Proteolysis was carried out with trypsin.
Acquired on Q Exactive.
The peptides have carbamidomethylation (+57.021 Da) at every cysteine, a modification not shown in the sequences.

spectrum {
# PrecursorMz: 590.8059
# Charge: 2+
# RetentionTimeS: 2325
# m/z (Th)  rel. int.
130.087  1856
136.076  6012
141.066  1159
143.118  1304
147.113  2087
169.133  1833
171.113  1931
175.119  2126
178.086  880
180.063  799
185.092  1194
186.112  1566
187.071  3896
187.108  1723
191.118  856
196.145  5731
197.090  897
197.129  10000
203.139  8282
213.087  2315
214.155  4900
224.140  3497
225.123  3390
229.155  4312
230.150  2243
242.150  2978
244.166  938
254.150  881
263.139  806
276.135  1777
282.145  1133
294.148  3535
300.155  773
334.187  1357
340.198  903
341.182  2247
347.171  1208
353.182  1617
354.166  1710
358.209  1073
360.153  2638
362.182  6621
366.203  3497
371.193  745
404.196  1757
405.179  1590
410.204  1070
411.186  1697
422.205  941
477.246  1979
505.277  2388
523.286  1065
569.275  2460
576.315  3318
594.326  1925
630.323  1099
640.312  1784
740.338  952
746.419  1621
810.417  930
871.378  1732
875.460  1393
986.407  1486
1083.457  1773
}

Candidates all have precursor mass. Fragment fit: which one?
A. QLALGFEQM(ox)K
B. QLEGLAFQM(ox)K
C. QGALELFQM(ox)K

Candidate B: QLEGLAFQM(ox)K. Tally of matched b and y ions: 4 for A, 8 for B and 4 for C.

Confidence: almost certain, 99%
Explained peaks: 130.087 y1-NH3; 147.113 y1; 214.155 a2; 224.140 b2-H2O; 225.123 b2-NH3; 230.150 y2-CH4SO; 242.150 b2; 276.135 y2-H2O; 282.145 int. LEG-H2O; 294.148 y2; 300.155 int. LEG; 347.171 int. AFQ; 353.182 b3-H2O; 354.166 b3-NH3; 358.209 y3-CH4SO; 371.193 b3; 404.196 y3-H2O; 405.179 y3-NH3; 410.204 b4-H2O; 411.186 b4-NH3; 422.205 y3; 505.277 y4-CH4SO; 523.286 b5-H2O; 569.275 y4; 576.315 y5-CH4SO; 594.326 b6-H2O; 640.312 y5; 746.419 y7-CH4SO; 810.417 y7; 875.460 y8-CH4SO